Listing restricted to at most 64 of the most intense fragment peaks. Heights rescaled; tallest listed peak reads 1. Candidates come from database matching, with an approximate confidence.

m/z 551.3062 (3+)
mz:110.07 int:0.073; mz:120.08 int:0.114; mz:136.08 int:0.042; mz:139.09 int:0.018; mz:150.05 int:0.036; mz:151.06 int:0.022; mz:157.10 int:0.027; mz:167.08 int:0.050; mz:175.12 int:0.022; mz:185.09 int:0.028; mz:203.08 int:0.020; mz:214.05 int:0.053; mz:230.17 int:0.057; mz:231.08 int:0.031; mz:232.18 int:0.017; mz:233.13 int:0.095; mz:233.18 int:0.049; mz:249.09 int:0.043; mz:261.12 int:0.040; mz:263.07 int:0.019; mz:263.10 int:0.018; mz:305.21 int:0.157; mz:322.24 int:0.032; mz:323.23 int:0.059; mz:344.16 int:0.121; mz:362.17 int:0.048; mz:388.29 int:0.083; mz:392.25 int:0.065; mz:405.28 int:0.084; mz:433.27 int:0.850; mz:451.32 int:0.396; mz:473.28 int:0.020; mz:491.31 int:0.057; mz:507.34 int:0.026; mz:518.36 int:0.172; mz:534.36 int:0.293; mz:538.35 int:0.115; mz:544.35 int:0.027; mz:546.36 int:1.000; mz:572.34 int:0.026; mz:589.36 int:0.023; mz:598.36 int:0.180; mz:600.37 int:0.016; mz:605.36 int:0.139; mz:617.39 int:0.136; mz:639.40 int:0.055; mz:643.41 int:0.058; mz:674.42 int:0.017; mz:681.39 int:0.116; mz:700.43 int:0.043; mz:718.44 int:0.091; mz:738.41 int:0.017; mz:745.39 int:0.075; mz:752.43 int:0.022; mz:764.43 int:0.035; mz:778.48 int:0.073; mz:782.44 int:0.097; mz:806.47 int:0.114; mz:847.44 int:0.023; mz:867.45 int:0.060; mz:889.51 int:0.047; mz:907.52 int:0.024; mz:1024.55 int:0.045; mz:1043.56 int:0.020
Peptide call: (+304.21)-QIPYTM(+15.99)M(+15.99)K(+304.21)
Estimated confidence: confident, 99%
Alternative assignments: n/a
Modifications: a TMTpro tag on the N-terminus, oxidation on M6, oxidation on M7 and a TMTpro tag on K8; Chemical formula: C61[13C]14H124N12[15N]4O20S2; Precursor mass error: -0.2 ppm; Intensity explained: 69%; Bond coverage: 7 of 7; Protein match: Solute carrier family 25 member 3 (SLC25A3, A0A9F2NG84); Taxon: Python bivittatus; Neutral mass: 1650.897 Da
Ion assignments:
Imm-Y	136.08
TM(+15.99)-18 internal	231.08
PY-28 internal	233.13
TM(+15.99) internal	249.09
PY internal	261.12
tag ion	305.21
PYT-18 internal	344.16
PYT internal	362.17
a1	405.28
b1	433.27
y1	451.32
a2	518.36
y2-64	534.36
b2	546.36
y2	598.36
b3	643.41
y3-64	681.39
y3	745.39
a4	778.48
y4-64	782.44
b4	806.47
b5-18	889.51
b5	907.52

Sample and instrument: The origin of the sample is Python bivittatus. Enzyme used for proteolysis: trypsin. Acquisition was done on Q Exactive HF-X. The software merged each recognised isotope cluster into one peak at charge 1.